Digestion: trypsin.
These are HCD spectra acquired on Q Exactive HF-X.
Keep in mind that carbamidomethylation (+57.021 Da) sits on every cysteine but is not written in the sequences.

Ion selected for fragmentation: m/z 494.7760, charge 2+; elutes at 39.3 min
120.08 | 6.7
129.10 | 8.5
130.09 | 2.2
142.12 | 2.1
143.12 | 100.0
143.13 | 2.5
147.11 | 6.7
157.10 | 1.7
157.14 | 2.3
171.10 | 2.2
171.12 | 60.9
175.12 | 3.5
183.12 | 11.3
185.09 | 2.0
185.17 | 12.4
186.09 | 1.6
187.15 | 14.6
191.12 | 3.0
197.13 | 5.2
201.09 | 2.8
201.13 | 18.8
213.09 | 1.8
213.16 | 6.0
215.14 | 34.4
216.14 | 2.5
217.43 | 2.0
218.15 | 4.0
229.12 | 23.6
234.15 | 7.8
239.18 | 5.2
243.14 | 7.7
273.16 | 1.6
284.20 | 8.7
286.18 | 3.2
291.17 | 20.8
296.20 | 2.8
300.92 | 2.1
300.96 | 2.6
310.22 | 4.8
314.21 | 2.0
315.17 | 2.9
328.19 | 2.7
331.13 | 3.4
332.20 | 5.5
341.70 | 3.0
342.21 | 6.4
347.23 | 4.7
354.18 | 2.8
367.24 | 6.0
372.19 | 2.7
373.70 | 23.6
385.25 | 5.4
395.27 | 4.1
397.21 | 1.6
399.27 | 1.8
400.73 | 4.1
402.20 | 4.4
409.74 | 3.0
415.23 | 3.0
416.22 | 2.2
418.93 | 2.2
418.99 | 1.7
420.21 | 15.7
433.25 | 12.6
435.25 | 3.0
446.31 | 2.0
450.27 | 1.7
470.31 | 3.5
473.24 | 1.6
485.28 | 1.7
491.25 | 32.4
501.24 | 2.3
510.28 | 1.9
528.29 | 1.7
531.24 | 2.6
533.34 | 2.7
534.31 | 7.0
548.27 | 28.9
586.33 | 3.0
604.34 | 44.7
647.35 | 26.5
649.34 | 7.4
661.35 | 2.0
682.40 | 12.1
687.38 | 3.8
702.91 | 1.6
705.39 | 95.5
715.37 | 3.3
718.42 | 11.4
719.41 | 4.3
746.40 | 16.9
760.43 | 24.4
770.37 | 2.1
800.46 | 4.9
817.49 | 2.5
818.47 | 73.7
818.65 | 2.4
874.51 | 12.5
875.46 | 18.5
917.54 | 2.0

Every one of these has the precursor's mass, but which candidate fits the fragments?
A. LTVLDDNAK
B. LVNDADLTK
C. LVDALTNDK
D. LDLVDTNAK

The answer is D. Matched fragment ions of the b and y series: 6 for A, 3 for B, 5 for C and 9 for D.

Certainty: very strong, 99%
Annotation:
y1-H2O	129.10
y1-NH3	130.09
y1	147.11
a2	201.13
y2	218.15
b2	229.12
a3	314.21
y3-NH3	315.17
y3	332.20
b3	342.21
y4-NH3	416.22
y4	433.25
y5-NH3	531.24
y5	548.27
y6	647.35
y7	760.43
y8	875.46
Probably mixed in: AVITLAEGSK (2+, m/z 494.79): b2 171.12, y2 234.15, b3 284.20, y3 291.17, b4 385.25, y4 420.21, y5 491.25, y6 604.34, y7 705.39, y8 818.47